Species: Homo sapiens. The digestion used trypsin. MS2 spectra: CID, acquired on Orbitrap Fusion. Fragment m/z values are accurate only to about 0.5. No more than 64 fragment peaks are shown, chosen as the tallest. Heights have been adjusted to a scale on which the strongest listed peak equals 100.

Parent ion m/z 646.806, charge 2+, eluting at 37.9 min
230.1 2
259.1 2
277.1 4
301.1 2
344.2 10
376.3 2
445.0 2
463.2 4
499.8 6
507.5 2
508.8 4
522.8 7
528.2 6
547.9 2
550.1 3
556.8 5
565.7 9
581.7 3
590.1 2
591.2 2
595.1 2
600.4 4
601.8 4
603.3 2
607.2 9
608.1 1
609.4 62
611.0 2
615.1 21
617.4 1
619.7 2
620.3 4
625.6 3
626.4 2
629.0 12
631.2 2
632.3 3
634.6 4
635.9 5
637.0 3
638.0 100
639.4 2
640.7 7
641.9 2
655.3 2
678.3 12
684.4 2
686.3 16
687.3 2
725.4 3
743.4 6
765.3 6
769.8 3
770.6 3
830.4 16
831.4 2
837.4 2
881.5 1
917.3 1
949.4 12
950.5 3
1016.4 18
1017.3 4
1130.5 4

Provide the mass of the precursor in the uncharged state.
Neutral mass: 1291.597 Da; formula: (m/z − 1.00728) × 2.

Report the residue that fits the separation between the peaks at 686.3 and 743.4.
The distance between the peaks is 57.1, which fits the residue mass of glycine (G), 57.0.

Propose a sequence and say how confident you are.
(+229.16)-NPSSAGSWNSG
Assignment confidence: 99%
Next best: none close

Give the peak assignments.
277.1 is y3, 344.2 is b1, 463.2 is y4, 528.2 is b3, 607.2 is y6, 608.1 is y6 isotope, 615.1 is b4, 638.0 is precursor-H2O++, 678.3 is y7, 686.3 is b5, 687.3 is b5 isotope, 725.4 is b6-H2O, 743.4 is b6, 765.3 is y8, 830.4 is b7, 831.4 is b7 isotope, 949.4 is y10, 950.5 is y10 isotope, 1016.4 is b8, 1017.3 is b8 isotope, 1130.5 is b9